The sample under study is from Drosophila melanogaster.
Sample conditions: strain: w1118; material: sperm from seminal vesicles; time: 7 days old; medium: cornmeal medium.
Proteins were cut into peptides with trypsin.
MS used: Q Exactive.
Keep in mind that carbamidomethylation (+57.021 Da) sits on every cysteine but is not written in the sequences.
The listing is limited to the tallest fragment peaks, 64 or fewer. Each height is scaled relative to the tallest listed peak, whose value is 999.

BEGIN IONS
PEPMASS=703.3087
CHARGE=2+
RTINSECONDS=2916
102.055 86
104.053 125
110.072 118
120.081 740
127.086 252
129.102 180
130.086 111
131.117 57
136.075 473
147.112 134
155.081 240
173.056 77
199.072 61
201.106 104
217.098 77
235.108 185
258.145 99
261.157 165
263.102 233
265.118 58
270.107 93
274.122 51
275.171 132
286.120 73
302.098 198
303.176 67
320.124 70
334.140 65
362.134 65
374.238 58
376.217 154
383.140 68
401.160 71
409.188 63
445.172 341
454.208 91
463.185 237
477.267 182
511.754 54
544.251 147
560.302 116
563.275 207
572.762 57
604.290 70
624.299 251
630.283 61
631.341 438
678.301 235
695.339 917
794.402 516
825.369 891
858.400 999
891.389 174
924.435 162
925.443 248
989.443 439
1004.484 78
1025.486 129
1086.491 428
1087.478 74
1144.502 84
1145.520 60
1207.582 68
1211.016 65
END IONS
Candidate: FDGPMYAM(+15.99)TTQK
Estimated confidence: 99%
Competing matches: none close
Precursor error: -1.8 ppm; Backbone bonds with an ion: 10 of 11; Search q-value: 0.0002; Taxon: Drosophila melanogaster; Order not fixed by the main ion series: F1-D2
Assigned peaks: [(104.053, "immonium M"), (120.081, "immonium F"), (127.086, "internal GP-CO"), (129.102, "y1-H2O"), (130.086, "y1-NH3"), (136.075, "immonium Y"), (147.112, "y1"), (155.081, "internal GP"), (173.056, "internal DG"), (235.108, "a2"), (258.145, "y2-NH3"), (263.102, "b2"), (270.107, "internal DGP"), (275.171, "y2"), (286.120, "internal GPM"), (320.124, "b3"), (376.217, "y3"), (477.267, "y4"), (560.302, "y5-CH4SO"), (624.299, "y5"), (631.341, "y6-CH4SO"), (695.339, "y6"), (794.402, "y7-CH4SO"), (858.400, "y7"), (925.443, "y8-CH4SO"), (989.443, "y8"), (1086.491, "y9")]